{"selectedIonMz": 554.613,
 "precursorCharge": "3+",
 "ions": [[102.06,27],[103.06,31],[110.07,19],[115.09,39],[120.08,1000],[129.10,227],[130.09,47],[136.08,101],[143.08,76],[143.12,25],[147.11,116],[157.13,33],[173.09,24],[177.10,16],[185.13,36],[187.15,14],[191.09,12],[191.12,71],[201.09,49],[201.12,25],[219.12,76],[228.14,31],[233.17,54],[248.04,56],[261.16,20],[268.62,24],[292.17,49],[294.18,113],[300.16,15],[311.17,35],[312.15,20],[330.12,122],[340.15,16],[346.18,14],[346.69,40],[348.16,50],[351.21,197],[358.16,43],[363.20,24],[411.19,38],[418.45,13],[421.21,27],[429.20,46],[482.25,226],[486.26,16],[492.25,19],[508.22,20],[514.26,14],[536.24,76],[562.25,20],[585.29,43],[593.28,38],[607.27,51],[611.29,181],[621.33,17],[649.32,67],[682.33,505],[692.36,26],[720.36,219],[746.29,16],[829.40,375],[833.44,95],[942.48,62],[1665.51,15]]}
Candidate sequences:
  YKEDIALFAEMGFK (99%)
Mods: none; Share of listed intensity explained: 84%; Protein match: Aryl-phospho-beta-D-glucosidase BglH (bglH, P40740); Position in protein: 68-81; Residues the ladder does not order: Y1-K2
Fragment assignments: 120.08 = imm. F; 682.33 = y6; 829.40 = y7; 129.10 = y1-18; 482.25 = y4; 720.36 = b6; 351.21 = y3; 611.29 = y5; 147.11 = y1; 294.18 = y2; 136.08 = imm. Y; 833.44 = b7; 536.24 = b4; 219.12 = internal FA; 191.12 = internal FA-28; 649.32 = b5; 942.48 = y8; 233.17 = internal LF-28; 348.16 = internal FAE; 292.17 = b2; 201.09 = internal AE; 130.09 = y1-17; 429.20 = internal EDIA; 358.16 = internal EDI; 593.28 = y5-18; 185.13 = internal IA; 157.13 = internal IA-28; 421.21 = b3; 102.06 = imm. E; 692.36 = a6; 173.09 = internal AE-28; 268.62 = b4^2; 261.16 = internal LF; 621.33 = y11^2; 486.26 = internal KEDI; 340.15 = internal EDI-18; 300.16 = internal DIA

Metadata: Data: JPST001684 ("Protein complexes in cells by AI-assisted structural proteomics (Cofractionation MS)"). Biological source: Bacillus subtilis subsp. subtilis str. 168. Sample conditions: strain: 168. Proteins were cut into peptides with trypsin. Data were collected on Q Exactive.